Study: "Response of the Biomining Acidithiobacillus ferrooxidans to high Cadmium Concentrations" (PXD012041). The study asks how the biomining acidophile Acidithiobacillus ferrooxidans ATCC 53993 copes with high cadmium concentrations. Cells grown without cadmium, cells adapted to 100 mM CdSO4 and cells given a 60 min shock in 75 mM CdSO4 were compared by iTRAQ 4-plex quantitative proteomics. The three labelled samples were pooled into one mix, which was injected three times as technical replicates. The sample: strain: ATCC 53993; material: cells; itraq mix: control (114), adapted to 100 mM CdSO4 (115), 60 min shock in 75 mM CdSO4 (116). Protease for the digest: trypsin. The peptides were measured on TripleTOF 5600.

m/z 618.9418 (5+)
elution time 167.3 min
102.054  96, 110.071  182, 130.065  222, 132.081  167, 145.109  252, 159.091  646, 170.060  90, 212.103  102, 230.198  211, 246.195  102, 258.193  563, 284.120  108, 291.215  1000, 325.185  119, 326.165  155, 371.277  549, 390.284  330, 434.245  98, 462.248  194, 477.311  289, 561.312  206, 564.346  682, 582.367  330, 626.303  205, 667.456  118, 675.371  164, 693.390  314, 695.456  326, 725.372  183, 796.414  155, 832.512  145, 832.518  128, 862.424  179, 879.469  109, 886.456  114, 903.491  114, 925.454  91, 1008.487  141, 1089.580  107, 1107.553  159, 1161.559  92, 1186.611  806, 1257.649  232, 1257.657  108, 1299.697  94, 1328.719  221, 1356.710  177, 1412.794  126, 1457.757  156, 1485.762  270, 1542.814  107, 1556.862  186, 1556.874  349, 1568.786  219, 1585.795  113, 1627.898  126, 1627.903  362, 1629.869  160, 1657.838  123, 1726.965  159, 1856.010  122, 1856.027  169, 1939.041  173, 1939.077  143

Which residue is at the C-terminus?
It is lysine (K).

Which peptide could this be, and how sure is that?
(+144.10)-LIPNLHVWRPADAVETAIAWESSVK(+144.10) (0.99)

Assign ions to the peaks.
291.215 [y_1], 390.284 [y_2], 477.311 [y_3], 564.346 [y_4], 693.390 [y_5], 879.469 [y_6], 258.193 [b_1], 371.277 [b_2], 582.367 [b_4], 695.456 [b_5], 832.518 [b_6], 1556.874 [b_12], 1627.903 [b_13], 1726.965 [b_14], 1856.027 [b_15], 675.371 [y_5-18], 1939.077 [b_16-18], 230.198 [a_1], 667.456 [a_5], 212.103 [int. PN], 325.185 [int. IPN], 462.248 [int. PNLH], 561.312 [int. PNLHV], 102.054 [Imm-E], 110.071 [Imm-H], 159.091 [Imm-W], 145.109 [tag ion]

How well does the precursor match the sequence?
The mass error is -5.8 ppm, as the calculated m/z is 618.9454.

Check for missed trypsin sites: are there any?
No missed sites.

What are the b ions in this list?
b1, b2, b4, b5, b6, b12, b13, b14 and b15.

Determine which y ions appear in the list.
y1, y2, y3, y4, y5 and y6.